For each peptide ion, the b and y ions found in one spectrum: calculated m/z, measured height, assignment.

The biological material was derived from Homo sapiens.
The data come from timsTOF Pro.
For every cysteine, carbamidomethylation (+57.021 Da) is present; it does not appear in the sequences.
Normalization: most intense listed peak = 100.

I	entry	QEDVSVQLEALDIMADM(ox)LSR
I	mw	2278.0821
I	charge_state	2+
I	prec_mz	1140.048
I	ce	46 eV
  m/z (Th)  Rel. Int. Annotation
================================
  1621.792         63        y14
  1380.650         46        y12
  1327.638         21        b12
  1251.607         11        y11
  1212.611         30        b11
  1180.570         43        y10
  1099.527         32        b10
  1067.486         25         y9
  1028.490         57         b9
   952.459         40         y8
   899.447         45         b8
   839.375         83         y7
   786.363         10         b7
   708.334        100         y6
   658.304         83         b6
   637.297         46         y5
   559.236         44         b5
   522.270         36         y4
   472.204         34         b4
   375.235         52         y3
   373.135         21         b3
   262.151         65         y2

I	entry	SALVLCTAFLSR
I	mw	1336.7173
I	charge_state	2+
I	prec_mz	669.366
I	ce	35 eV
  m/z (Th)  Rel. Int. Annotation
================================
  1179.655         24        y10
  1066.571         44         y9
   967.503         86         y8
   854.419         76         y7
   694.388        100         y6
   644.344         31         b6
   593.341         33         y5
   522.303         38         y4
   484.313         36         b5
   375.235         30         y3
   371.229         51         b4
   272.160         49         b3

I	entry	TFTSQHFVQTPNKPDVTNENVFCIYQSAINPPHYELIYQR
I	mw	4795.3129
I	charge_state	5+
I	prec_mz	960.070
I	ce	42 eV
  m/z (Th)  Rel. Int. Annotation
================================
  1485.216         38      y24++
  1315.679          9        y10
  1218.627         24         y9
  1193.077         51      b21++
  1177.564         18        b10
  1143.543         35      b20++
  1086.521         40      b19++
  1076.516         36         b9
  1053.044         36      y17++
  1022.000         60      b18++
   996.502         41      y16++
   984.515         22         y7
   914.971        100      y15++
   850.941         46      y14++
   821.452         21         y6
   771.907         53      y12++
   715.365         58      y11++
   658.343         41      y10++
   589.285         86      b10++
   579.325         36         y4
   561.291         52       y8++
   466.241         55         y3
   249.123         63         b2

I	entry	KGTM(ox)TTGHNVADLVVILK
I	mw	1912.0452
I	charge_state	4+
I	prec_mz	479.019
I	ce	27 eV
  m/z (Th)  Rel. Int. Annotation
================================
   944.425         19         b9
   870.566         18         y8
   830.383         17         b8
   799.529         17         y7
   740.430         23      y14++
   693.324         24         b7
   684.502         11         y6
   671.825         12      b13++
   636.302         44         b6
   615.283        100      b12++
   571.418         31         y5
   557.769         69      b11++
   522.251         25      b10++
   472.716         71       b9++
   472.349         81         y4
   415.695         48       b8++
   373.281         33         y3
   342.755         22       y6++
   268.131         31       b5++
   260.197         87         y2

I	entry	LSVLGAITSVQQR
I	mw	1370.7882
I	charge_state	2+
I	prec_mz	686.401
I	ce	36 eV
  m/z (Th)  Rel. Int. Annotation
================================
  1258.711          3        y12
  1171.679          4        y11
  1072.611         11        y10
  1069.625          2        b11
   959.527         90         y9
   941.567          4        b10
   902.505         44         y8
   842.498          2         b9
   831.468         60         y7
   755.466          4         b8
   718.384        100         y6
   654.419          3         b7
   617.337         37         y5
   541.334          9         b6
   530.305         24         y4
   470.297          7         b5
   431.236         24         y3
   413.276         10         b4
   303.178          4         y2
   300.192         22         b3
   201.123          7         b2

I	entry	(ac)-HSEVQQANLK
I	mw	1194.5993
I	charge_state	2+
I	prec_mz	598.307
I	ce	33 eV
  m/z (Th)  Rel. Int. Annotation
================================
   929.505         87         y8
   751.337         90         b6
   701.394         54         y6
   623.278         75         b5
   495.220         91         b4
   396.151         40         b3
   260.197        100         y2